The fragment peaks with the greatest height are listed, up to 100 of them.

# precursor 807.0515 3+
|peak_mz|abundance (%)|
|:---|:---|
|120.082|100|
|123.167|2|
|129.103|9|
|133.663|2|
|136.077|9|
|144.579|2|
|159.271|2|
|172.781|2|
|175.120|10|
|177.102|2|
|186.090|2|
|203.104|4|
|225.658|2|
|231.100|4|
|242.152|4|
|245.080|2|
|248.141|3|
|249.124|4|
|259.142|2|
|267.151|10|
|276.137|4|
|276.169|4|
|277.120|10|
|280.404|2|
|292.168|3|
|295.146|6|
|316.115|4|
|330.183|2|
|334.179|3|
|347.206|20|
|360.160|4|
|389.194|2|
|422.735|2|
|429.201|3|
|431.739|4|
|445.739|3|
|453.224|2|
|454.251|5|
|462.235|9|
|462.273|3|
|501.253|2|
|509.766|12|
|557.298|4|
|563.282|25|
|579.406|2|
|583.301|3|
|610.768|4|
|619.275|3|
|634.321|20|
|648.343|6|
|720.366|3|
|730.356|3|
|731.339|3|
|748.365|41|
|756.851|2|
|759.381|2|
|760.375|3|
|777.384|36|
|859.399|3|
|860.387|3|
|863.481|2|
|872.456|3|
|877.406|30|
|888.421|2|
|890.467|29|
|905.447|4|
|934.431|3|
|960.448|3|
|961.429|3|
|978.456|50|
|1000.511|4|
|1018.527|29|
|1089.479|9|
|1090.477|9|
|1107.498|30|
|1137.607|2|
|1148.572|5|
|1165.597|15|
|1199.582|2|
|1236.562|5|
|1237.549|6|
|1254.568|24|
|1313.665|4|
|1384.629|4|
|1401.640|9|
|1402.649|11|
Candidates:
1. LGYKADEIQFFETENATDATR [very high, 99%]
Error: -0.5 ppm | Backbone bonds with an ion: 17 of 20 | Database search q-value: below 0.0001 | Species: Trichoplusia ni | Order not shown by the fragments: L1-Y3, A5-D6
Peak identities: 120.082 Imm-F | 136.077 Imm-Y | 175.120 y1 | 186.090 int. NA | 203.104 int. ET-CO | 231.100 int. ET | 242.152 int. IQ | 245.080 int. DE | 248.141 int. QF-CO | 249.124 int. FE-CO | 259.142 y2-NH3 | 267.151 int. FF-CO | 276.137 int. QF | 276.169 y2 | 277.120 int. FE | 292.168 int. YK | 295.146 int. FF | 316.115 int. ADE | 330.183 y3-NH3 | 334.179 b3 | 347.206 y3 | 389.194 b7(2+) | 429.201 int. ADEI | 445.739 b8(2+) | 462.235 y4 | 462.273 b4 | 501.253 b9-NH3(2+) | 509.766 b9(2+) | 563.282 y5 | 583.301 b10(2+) | 619.275 y11-NH3(2+) | 634.321 y6 | 648.343 b6 | 730.356 y7-H2O | 731.339 y7-NH3 | 748.365 y7 | 777.384 b7 | 859.399 y8-H2O | 860.387 y8-NH3 | 872.456 b8-H2O | 877.406 y8 | 890.467 b8 | 960.448 y9-H2O | 961.429 y9-NH3 | 978.456 y9 | 1000.511 b9-H2O | 1018.527 b9 | 1089.479 y10-H2O | 1090.477 y10-NH3 | 1107.498 y10 | 1137.607 a10 | 1148.572 b10-NH3 | 1165.597 b10 | 1236.562 y11-H2O | 1237.549 y11-NH3 | 1254.568 y11 | 1401.640 y12 | 1402.649 y12 isotope

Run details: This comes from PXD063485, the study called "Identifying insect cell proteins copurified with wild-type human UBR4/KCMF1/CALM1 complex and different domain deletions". Taxonomy: Trichoplusia ni. Sample conditions: strain: High Five cells; material: purified recombinant human UBR4/KCMF1/CALM1 complex with copurified insect proteins; extract: HisTrap affinity and size-exclusion purification. For digestion, trypsin was used. The instrument in this experiment was Orbitrap Exploris 480; ions were fragmented by HCD.